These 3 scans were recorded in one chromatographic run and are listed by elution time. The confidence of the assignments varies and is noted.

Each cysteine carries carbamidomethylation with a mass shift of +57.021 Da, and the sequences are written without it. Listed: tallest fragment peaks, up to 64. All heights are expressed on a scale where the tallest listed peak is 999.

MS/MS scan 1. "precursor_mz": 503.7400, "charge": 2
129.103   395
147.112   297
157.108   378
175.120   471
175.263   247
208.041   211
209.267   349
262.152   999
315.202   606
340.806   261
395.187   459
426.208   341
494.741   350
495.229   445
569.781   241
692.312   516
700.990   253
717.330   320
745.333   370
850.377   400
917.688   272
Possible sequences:
1) RPTCTESR: favoured
Assignments: [(175.120, "y_1"), (262.152, "y_2"), (850.377, "y_7"), (745.333, "b_6"), (157.108, "y_1-H2O"), (717.330, "a_6"), (494.741, "parent-H2O²⁺"), (495.229, "parent-NH3²⁺")]

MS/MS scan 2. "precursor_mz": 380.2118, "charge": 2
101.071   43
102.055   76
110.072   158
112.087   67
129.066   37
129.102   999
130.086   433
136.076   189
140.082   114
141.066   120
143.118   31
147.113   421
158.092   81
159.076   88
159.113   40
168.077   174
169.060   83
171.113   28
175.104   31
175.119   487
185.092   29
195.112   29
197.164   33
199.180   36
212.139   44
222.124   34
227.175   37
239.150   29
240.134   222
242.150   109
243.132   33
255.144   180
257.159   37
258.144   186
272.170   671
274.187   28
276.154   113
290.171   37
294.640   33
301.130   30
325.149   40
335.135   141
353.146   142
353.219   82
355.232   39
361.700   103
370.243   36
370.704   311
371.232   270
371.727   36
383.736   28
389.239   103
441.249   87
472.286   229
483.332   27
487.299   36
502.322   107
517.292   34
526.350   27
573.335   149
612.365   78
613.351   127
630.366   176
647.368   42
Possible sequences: unknown

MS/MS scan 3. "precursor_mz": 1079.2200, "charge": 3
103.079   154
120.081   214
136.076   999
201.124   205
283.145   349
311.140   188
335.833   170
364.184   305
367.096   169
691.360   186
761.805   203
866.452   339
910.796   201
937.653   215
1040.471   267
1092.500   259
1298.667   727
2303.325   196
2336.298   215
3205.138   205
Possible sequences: unidentified

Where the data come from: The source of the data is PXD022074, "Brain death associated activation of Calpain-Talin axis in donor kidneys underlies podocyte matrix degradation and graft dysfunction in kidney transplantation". Organism: Homo sapiens. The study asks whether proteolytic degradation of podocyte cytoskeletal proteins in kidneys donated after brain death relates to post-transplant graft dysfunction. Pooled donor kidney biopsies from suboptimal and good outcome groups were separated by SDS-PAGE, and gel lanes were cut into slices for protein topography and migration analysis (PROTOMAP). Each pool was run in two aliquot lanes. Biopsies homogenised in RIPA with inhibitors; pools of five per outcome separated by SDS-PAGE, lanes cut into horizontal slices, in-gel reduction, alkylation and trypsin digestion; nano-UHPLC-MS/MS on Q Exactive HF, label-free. Recorded for this sample: run type: fraction series; material: kidney cortex biopsy, pooled; fraction: gel slice 08. Peptides were produced with trypsin as the protease. Spectra from Q Exactive HF.